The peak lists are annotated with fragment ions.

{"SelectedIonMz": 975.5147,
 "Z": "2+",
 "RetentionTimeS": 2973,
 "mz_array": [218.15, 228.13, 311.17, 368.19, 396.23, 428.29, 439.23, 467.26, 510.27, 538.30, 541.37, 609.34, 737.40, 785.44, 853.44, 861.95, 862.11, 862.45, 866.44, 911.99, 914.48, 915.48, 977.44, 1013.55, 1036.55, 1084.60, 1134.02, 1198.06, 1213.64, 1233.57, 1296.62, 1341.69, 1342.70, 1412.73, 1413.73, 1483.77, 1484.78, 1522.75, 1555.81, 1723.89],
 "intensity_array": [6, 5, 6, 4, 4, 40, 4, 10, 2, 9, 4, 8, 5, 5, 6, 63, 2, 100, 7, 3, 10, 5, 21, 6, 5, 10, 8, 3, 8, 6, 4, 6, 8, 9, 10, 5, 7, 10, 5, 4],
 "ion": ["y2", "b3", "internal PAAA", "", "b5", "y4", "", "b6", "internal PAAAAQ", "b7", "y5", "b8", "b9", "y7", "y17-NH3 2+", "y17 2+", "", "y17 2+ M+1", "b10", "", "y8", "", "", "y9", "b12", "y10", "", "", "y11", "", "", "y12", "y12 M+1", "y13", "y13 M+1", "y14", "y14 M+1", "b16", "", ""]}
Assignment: GAVPAAAAQEAVEEDIPIAK
Estimated probability: 99%
Next best: none in contention
Molecular formula: C85H140N22O30
Monoisotopic mass: 1949.0106 Da
Mass error: +2.2 ppm
Taxon: Homo sapiens

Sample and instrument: The sample originates from Homo sapiens. How were the ions fragmented? By HCD.